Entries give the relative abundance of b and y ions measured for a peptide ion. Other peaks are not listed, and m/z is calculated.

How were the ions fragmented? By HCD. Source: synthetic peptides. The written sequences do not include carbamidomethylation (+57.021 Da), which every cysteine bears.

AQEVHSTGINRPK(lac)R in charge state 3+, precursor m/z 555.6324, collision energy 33
175.119	20	y1
200.103	39	b2
329.146	24	b3
507.296	13	y8 2+
550.812	43	y9 2+
619.342	92	y10 2+
668.876	43	y11 2+
733.397	100	y12 2+

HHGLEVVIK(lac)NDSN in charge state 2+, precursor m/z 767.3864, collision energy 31
133.061	34	y1
220.093	37	y2
275.125	46	b2
332.147	5	b3
386.709	4	b7 2+
443.251	20	b8 2+
449.163	18	y4
574.273	36	b5
649.279	10	y5
673.342	62	b6
701.360	18	b12 2+
772.410	74	b7
861.431	18	y7
885.494	27	b8
1085.610	18	b9
1089.542	100	y9
1314.680	6	b11
1401.712	1	b12

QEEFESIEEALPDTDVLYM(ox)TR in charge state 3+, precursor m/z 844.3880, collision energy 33
175.119	25	y1
212.105	5	y3 2+
258.108	12	b2
387.151	13	b3
586.265	28	y4
613.790	21	y10 2+
663.262	16	b5
699.349	24	y5
750.294	20	b6
798.418	14	y6
863.378	16	b7
913.445	13	y7
992.421	18	b8
1014.492	21	y8
1121.463	10	b9
1129.519	14	y9
1226.572	100	y10
1339.656	6	y11

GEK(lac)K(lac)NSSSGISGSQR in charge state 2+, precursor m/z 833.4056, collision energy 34
175.119	100	y1
187.071	21	b2
303.178	5	y2
387.187	49	b3
390.210	5	y3
447.231	16	y4
510.236	7	b9 2+
534.263	46	y5
587.304	5	b4
647.347	4	y6
704.369	23	y7
788.378	4	b6
791.401	35	y8
878.433	37	y9
965.465	51	y10
1079.508	89	y11
1279.624	52	y12

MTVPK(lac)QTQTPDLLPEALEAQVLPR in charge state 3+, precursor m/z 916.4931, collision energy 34
175.119	49	y1
233.095	3	b2
272.172	27	y2
315.170	4	b5 2+
332.164	6	b3
385.256	20	y3
484.324	3	y4
611.843	12	y11 2+
612.383	5	y5
629.333	4	b5
683.420	19	y6
757.391	5	b6
812.462	22	y7
911.966	4	b16 2+
925.547	17	y8
996.584	19	y9
1087.545	11	b9
1125.626	8	y10
1222.679	100	y11
1299.625	3	b11
1335.763	4	y12

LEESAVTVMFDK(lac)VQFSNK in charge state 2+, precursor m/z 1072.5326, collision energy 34
147.113	19	y1
243.134	100	b2
261.156	18	y2
348.188	43	y3
372.177	44	b3
459.209	14	b4
495.256	53	y4
530.246	20	b5
623.315	78	y5
629.314	11	b6
722.383	41	y6
922.499	31	y7
1037.526	40	y8
1184.595	44	y9
1315.635	68	y10
1414.703	30	y11
1515.751	60	y12
1614.820	17	y13